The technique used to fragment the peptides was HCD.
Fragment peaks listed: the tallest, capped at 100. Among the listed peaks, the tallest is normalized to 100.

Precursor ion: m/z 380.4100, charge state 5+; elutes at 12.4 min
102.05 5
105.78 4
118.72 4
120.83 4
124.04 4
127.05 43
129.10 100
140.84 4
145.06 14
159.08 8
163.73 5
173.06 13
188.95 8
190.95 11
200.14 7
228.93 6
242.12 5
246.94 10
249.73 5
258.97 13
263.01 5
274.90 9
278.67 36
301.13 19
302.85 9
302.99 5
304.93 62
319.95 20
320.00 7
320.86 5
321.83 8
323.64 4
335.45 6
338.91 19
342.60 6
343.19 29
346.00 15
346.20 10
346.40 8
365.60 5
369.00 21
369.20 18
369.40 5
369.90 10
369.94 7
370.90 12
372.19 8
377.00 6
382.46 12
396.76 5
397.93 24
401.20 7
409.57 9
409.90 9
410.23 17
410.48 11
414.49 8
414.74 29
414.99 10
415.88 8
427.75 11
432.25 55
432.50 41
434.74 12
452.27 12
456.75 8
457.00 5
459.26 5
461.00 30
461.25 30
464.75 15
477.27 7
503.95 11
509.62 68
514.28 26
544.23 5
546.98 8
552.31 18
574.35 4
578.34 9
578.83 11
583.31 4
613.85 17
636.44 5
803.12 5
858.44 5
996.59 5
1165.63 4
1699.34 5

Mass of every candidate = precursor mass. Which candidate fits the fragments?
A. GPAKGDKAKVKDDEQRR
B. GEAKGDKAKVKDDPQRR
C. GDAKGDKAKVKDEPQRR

Answer: C
Compare the matched b and y ions: 0 for A, 2 for B and 13 for C.

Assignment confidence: very strong, 99%
Assignments: 509.62 = y(13)^3 | 278.67 = y(4)^2 | 343.19 = y(5)^2 | 514.28 = y(8)^2 | 369.00 = y(16)^5 | 369.20 = y(16)^5 M+1 | 552.31 = y(14)^3 | 613.85 = y(10)^2 | 464.75 = y(7)^2 | 346.00 = y(15)^5 | 145.06 = a(2) | 173.06 = b(2) | 452.27 = y(11)^3 | 346.20 = y(15)^5 M+1 | 409.90 = y(10)^3 M+1 | 578.34 = y(9)^2 | 409.57 = y(10)^3 | 372.19 = b(4) | 346.40 = y(15)^5 M+2 | 377.00 = prec-NH3^5 | 544.23 = b(6) | 369.40 = y(16)^5 M+2